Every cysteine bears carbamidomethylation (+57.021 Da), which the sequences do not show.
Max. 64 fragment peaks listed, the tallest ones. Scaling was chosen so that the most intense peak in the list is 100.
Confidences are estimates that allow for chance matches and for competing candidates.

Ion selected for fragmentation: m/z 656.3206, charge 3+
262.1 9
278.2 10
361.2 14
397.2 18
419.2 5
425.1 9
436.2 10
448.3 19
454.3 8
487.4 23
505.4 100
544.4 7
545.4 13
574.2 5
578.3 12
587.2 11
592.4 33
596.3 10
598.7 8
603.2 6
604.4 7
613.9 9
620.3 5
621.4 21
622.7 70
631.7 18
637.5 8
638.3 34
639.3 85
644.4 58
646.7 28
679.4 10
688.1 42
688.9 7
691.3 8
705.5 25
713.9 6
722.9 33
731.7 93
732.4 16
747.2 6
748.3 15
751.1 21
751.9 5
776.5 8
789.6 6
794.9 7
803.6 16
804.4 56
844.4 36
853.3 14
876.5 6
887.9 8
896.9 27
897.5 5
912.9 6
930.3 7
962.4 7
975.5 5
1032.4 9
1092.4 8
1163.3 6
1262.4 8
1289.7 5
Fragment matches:
262.1 y2
361.2 y3
448.3 y4
505.4 y5
592.4 y6
705.5 y7
776.5 y8
644.4 b9
596.3 b16^2
688.1 b18^2
731.7 b19^2
804.4 b21^2
853.3 b22^2
896.9 b23^2
487.4 y5-H2O
789.6 y19-H2O^2
679.4 b18-H2O^2
722.9 b19-H2O^2
794.9 b21-H2O^2
844.4 b22-H2O^2
Possible sequences:
1. AAAGTGASGSAGASSSAISGSVSR (prob. 99%)
Modifications: none
Chemical formula: C76H131N27O34
Monoisotopic mass: 1965.9352 Da
Error: +2.4 ppm
Explained intensity: 52%
Protein match: Spider silk-constituting element SpiCE-NMi1 (SpiCE-NMi1, A0A8X6WI55)
Organism: Trichonephila clavipes

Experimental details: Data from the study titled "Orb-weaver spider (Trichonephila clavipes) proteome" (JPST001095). Origin (species): Trichonephila clavipes. Proteins were cut into peptides with trypsin. Mass spectrometer: LTQ Orbitrap. Fragment tolerance: 0.5 m/z.